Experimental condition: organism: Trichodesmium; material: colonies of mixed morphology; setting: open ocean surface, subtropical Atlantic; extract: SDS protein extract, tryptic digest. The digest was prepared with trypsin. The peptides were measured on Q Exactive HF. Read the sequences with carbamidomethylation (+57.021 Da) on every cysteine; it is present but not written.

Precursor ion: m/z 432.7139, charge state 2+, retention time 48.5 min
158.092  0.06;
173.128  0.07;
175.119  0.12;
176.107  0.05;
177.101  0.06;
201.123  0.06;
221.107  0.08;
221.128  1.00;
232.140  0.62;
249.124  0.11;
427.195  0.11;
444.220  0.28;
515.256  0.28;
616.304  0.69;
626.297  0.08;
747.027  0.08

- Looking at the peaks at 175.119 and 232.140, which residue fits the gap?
  Subtraction gives 57.021, which matches the residue mass of glycine (G) (57.021).

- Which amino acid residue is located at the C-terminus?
  That is arginine (R).

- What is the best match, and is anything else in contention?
  TFTAPDGR, confident

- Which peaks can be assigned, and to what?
  y1 = 175.119, y2 = 232.140, y4 = 444.220, y5 = 515.256, y6 = 616.304, b2 = 249.124, y1-NH3 = 158.092, y4-NH3 = 427.195, a2 = 221.128